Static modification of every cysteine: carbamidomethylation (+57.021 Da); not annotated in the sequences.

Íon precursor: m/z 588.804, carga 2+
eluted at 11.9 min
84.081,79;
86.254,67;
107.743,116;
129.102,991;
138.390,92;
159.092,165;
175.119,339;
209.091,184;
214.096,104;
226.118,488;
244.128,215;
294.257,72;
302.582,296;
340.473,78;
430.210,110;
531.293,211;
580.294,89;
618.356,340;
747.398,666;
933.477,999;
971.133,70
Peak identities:
- 175.119: y1
- 618.356: y5
- 747.398: y6
- 933.477: y7
- 531.293: y8^2+
- 244.128: b2
- 430.210: b3
- 226.118: b2-H2O
- 580.294: prec-NH3^2+
- 84.081: K-NH3 immonium
- 159.092: W immonium
Leading candidate: DKWESEVKR
Assignment confidence: 0.99
Mods: none | Calculated monoisotopic mass: 1175.5935 Da | Matched intensity: 64% | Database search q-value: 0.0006 | Taxon: Aspergillus brasiliensis | Order not fixed by the main ion series: S5-K8

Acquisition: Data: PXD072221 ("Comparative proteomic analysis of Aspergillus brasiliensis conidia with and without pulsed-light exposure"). Organism of origin: Aspergillus brasiliensis CBS 101740. Sample details: strain: CBS 101740; material: conidia; treatment: untreated control; dose: 0 J/cm2. Peptides were produced with trypsin as the protease. The mass spectrometer was Q Exactive HF.